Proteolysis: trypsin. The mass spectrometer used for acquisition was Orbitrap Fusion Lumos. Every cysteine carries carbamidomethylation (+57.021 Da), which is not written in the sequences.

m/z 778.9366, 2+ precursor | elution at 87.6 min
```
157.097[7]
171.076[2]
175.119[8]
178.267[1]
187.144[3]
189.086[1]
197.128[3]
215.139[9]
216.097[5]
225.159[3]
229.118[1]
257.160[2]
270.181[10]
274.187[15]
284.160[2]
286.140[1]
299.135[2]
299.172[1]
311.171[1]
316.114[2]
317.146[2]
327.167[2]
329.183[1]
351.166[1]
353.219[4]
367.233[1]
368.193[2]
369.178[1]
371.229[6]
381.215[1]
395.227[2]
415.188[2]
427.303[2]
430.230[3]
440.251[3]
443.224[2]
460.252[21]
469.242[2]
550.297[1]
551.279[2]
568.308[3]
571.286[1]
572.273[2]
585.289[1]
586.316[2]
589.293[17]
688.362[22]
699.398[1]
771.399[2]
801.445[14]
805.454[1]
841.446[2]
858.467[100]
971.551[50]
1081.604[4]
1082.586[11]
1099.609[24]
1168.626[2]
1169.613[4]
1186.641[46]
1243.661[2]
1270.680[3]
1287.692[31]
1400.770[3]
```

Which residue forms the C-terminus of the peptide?
Arginine, symbol R.

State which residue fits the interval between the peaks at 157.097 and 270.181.
gap=113.084; residue=leucine or isoleucine (L/I); residue mass=113.084

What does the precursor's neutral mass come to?
It comes to 1555.859 Da, via (m/z − 1.00728) × 2.

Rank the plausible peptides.
GVLTSQLGLVEGEVR
Probability: 99%
Other possibilities: none found

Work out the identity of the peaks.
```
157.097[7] [b2]
171.076[2] [int(TS-H2O)]
175.119[8] [y1]
178.267[1] [unassigned]
187.144[3] [int(LT-CO)]
189.086[1] [int(TS)]
197.128[3] [int(LT-H2O)]
215.139[9] [int(LT)]
216.097[5] [int(SQ)]
225.159[3] [unassigned]
229.118[1] [int(VE)]
257.160[2] [y2-NH3]
270.181[10] [b3]
274.187[15] [y2]
284.160[2] [unassigned]
286.140[1] [int(VEG)]
299.135[2] [int(TSQ-H2O)]
299.172[1] [int(QLG)]
311.171[1] [int(SQL-H2O)]
316.114[2] [int(EGE)]
317.146[2] [int(TSQ)]
327.167[2] [unassigned]
329.183[1] [int(SQL)]
351.166[1] [unassigned]
353.219[4] [b4-H2O]
367.233[1] [unassigned]
368.193[2] [unassigned]
369.178[1] [unassigned]
371.229[6] [b4]
381.215[1] [unassigned]
395.227[2] [unassigned]
415.188[2] [unassigned]
427.303[2] [unassigned]
430.230[3] [int(LTSQ)]
440.251[3] [b5-H2O]
443.224[2] [y4-NH3]
460.252[21] [y4]
469.242[2] [unassigned]
550.297[1] [unassigned]
551.279[2] [unassigned]
568.308[3] [b6-H2O]
571.286[1] [y5-H2O]
572.273[2] [unassigned]
585.289[1] [unassigned]
586.316[2] [b6]
589.293[17] [y5]
688.362[22] [y6]
699.398[1] [b7]
771.399[2] [unassigned]
801.445[14] [y7]
805.454[1] [unassigned]
841.446[2] [y8-NH3]
858.467[100] [y8]
971.551[50] [y9]
1081.604[4] [y10-H2O]
1082.586[11] [y10-NH3]
1099.609[24] [y10]
1168.626[2] [y11-H2O]
1169.613[4] [y11-NH3]
1186.641[46] [y11]
1243.661[2] [unassigned]
1270.680[3] [unassigned]
1287.692[31] [y12]
1400.770[3] [y13]
```

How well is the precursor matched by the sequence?
Computed m/z 778.9358, giving +1.1 ppm error.